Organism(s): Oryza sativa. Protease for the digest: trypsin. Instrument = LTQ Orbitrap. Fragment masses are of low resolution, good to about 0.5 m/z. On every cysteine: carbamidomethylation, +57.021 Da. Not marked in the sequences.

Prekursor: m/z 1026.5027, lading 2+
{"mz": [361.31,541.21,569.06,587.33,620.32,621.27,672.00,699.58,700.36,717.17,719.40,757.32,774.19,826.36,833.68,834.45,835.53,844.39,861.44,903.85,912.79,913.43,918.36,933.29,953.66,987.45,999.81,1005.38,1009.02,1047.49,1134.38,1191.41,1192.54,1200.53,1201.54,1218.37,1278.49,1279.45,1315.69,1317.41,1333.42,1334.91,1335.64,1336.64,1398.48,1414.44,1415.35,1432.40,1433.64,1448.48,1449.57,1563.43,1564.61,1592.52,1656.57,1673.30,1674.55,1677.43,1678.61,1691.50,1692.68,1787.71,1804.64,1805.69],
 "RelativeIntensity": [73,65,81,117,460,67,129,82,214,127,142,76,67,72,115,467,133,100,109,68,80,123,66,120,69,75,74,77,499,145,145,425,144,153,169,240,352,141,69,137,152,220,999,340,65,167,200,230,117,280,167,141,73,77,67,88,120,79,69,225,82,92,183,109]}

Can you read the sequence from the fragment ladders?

The 2+ precursor at m/z 1026.5027 corresponds to a neutral mass of 2050.991 Da.

y series, read from the C-terminus, starting from water plus a proton (19.018):
y 361.31: +342.29 = a gap that fits R + W (order open)
y 620.32: +259.01 = a gap that fits C(+57.02) + V, or K/Q + M (order open)
y 719.40: +99.08 = V
y 834.45: +115.05 = D
y 933.29: +98.84 = V
y 1047.49: +114.20 = N
y 1134.38: +86.89 = S
y 1191.41: +57.03 = G
y 1278.49: +87.08 = S
y 1335.64: +57.15 = G
y 1448.48: +112.84 = L/I
y 1563.43: +114.95 = D
y 1677.43: +114.00 = N
Going from the last y ion to the whole peptide (MH+): 374.57 = a gap, not read here

b ions, from the N-terminus, starting at a proton (1.007):
b 717.17: +716.16 = a gap, not read here
b 774.19: +57.02 = G
b 861.44: +87.25 = S
b 918.36: +56.92 = G
b 1005.38: +87.02 = S
b 1218.37: +212.99 = a gap that fits G + R, or N + V (order open)
b 1333.42: +115.05 = D
b 1432.40: +98.98 = V
b 1592.52: +160.12 = C(+57.02)
b 1691.50: +98.98 = V
b 1804.64: +113.14 = L/I
Subtracting water and the last b ion from MH+: 229.35 = a gap that fits D + N, or K/Q + T (order open)

The steps fix [374.57 Da]NDLGSGSNVDVCVL[229.35 Da], where a mass stands for residues that they leave open. L stands for leucine or isoleucine, which have the same mass.

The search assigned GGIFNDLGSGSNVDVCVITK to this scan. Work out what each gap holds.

The gap of 374.57 is GGIF, calculated 374.195.
The gap of 229.35 is TK, calculated 229.143.
The whole peptide comes to 2050.999 Da, against 2050.991 measured.

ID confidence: 99%
Annotation: {"y3": 361.31, "y11-H2O 2+ or b6-NH3": 587.33, "y5": 620.32, "y5 isotope": 621.27, "b7": 717.17, "y6": 719.40, "b8-NH3": 757.32, "b8": 774.19, "y7": 834.45, "y7 isotope": 835.53, "b9-NH3": 844.39, "b9": 861.44, "y17-H2O 2+": 903.85, "y17 2+": 912.79, "b10": 918.36, "y8": 933.29, "b11-H2O": 987.45, "b11": 1005.38, "y9": 1047.49, "y10": 1134.38, "y11": 1191.41, "y11 isotope": 1192.54, "b13-H2O": 1200.53, "b13": 1218.37, "y12": 1278.49, "y12 isotope": 1279.45, "y13-H2O": 1317.41, "b14": 1333.42, "y13": 1335.64, "y13 isotope": 1336.64, "b15-H2O": 1414.44, "b15-NH3": 1415.35, "b15": 1432.40, "y14": 1448.48, "y14 isotope": 1449.57, "y15": 1563.43, "b16": 1592.52, "b17-NH3": 1674.55, "y16": 1677.43, "y16 isotope": 1678.61, "b17": 1691.50, "b17 isotope": 1692.68, "b18-NH3": 1787.71, "b18": 1804.64, "b18 isotope": 1805.69}